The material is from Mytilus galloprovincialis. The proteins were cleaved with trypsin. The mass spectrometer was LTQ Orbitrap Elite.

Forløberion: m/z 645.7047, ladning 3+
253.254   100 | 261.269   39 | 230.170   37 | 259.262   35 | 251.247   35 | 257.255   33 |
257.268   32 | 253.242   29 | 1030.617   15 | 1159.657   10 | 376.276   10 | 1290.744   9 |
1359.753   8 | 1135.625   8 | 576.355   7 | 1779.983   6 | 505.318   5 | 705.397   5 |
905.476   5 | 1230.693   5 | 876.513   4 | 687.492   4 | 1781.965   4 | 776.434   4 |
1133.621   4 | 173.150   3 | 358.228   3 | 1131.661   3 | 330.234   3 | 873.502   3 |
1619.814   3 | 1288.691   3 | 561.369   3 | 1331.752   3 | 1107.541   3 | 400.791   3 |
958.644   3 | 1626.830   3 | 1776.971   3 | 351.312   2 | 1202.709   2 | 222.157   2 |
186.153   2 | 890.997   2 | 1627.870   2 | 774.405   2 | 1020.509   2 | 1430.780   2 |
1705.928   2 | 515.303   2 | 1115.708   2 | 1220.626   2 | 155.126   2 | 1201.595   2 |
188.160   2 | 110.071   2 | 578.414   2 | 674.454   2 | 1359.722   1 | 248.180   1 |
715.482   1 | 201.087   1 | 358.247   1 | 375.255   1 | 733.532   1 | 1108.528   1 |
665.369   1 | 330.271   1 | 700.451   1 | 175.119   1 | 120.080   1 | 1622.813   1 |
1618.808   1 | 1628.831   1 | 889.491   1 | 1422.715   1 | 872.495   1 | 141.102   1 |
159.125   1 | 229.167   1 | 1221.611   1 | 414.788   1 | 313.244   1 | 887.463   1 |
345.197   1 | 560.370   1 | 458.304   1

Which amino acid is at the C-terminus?
Lysine (K).

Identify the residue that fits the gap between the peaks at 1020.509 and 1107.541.
Observed difference: 87.032. Matching residue: serine (S). Residue mass: 87.032.

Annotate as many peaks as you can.
  376.276 y1
  505.318 y2
  576.355 y3
  705.397 y4
  776.434 y5
  905.476 y6
  1020.509 y7
  1107.541 y8
  1220.626 y9
  358.228 b1
  715.482 b2
  358.247 b2²⁺
  414.788 b3²⁺
  458.304 b4²⁺
  1030.617 b5
  1159.657 b6
  1230.693 b7
  1359.753 b8
  1430.780 b9
  887.463 y6-H2O
  330.234 a1
  687.492 a2
  1202.709 a7
  1331.752 a8
  230.170 cleaved tag

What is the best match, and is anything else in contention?
[TMT6plex]-QK[TMT6plex]ISDEAEAEK[TMT6plex] (99%)

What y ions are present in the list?
y1, y2, y3, y4, y5, y6, y7, y8 and y9.

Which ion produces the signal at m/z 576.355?
At m/z 576.355: y3, corresponding to the last 3 residues (AEK), charge 1+.

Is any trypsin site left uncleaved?
1, C-terminal to K2.